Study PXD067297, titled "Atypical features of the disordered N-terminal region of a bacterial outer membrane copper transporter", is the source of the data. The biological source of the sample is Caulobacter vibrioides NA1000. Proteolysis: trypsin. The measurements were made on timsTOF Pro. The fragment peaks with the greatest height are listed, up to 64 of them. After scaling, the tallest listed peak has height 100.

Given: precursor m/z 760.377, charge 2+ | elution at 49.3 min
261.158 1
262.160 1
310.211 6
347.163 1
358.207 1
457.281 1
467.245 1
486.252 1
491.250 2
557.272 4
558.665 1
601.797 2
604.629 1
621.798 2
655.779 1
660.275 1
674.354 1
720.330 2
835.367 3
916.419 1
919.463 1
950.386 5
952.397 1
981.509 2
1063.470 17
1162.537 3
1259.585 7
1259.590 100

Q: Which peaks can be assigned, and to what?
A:
y6	720.330
y7	835.367
y8	950.386
y9	1063.470
y10	1162.537
y11	1259.590
b2	261.158
b3	358.207
b4	457.281
y11-NH3++	621.798
internal IPV	310.211

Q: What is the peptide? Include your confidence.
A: FIPVLDDGRLDME, 99%

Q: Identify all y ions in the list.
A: y6, y7, y8, y9, y10 and y11.

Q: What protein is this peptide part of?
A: Cysteine desulfurase (CCNA_01936, A0A0H3CAQ0), residues 145 to 157.

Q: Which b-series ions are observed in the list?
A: b2, b3 and b4.

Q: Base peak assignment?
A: The signal at m/z 1259.590 corresponds to y11, namely the last 11 residues (PVLDDGRLDME), charge 1+.